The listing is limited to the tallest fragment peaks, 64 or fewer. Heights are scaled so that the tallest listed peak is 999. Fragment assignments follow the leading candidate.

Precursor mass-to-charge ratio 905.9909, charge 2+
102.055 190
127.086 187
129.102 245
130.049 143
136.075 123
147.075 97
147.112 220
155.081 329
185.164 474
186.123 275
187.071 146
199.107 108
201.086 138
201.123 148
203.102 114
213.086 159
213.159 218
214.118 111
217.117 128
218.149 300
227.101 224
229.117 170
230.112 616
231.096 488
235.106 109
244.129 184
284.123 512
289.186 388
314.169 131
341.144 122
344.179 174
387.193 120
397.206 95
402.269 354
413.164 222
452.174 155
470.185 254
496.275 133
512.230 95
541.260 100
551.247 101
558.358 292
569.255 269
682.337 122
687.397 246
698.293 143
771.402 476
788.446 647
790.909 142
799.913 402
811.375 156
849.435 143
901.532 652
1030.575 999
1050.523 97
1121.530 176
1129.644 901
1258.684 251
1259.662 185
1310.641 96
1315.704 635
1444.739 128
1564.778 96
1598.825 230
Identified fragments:
imm E: 102.055
int(GP-CO): 127.086
y1-H2O: 129.102
y1: 147.112
int(GP): 155.081
a2: 185.164
int(EG): 187.071
int(PE-CO): 199.107
y2-NH3: 201.123
int(TE-CO): 203.102
int(TE-H2O): 213.086
b2: 213.159
y2: 218.149
int(PE): 227.101
int(EV): 229.117
int(TE): 231.096
int(GPE): 284.123
y3: 289.186
int(GPEG): 341.144
int(ELT): 344.179
y4: 402.269
int(PEGE): 413.164
b5: 496.275
int(PEGEV): 512.230
y6: 558.358
b7: 682.337
y7: 687.397
y15++: 771.402
y8: 788.446
y16-H2O++: 790.909
y16++: 799.913
y9: 901.532
y10: 1030.575
y11: 1129.644
y12: 1258.684
b13: 1310.641
y13: 1315.704
y14: 1444.739
y16: 1598.825
Interpretation: LVGPEGEVELTEGVIAAK 99%
PTMs: none
Elemental formula: C80H135N19O28
Precursor error: -2.8 ppm
Cleavages seen: 16 of 17
Species: Blautia producta
Order not fixed by the main ion series: L1-V2

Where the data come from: organism=Blautia producta ATCC 27340 = DSM 2950. Sample details: strain: DSM 2950; genome: CP039126; material: cells; time: exponential phase; medium: YCFA; extract: low-molecular-weight fraction, basic depletion (ACN/TEAB). Digestion: trypsin. Peptide fragmentation: HCD.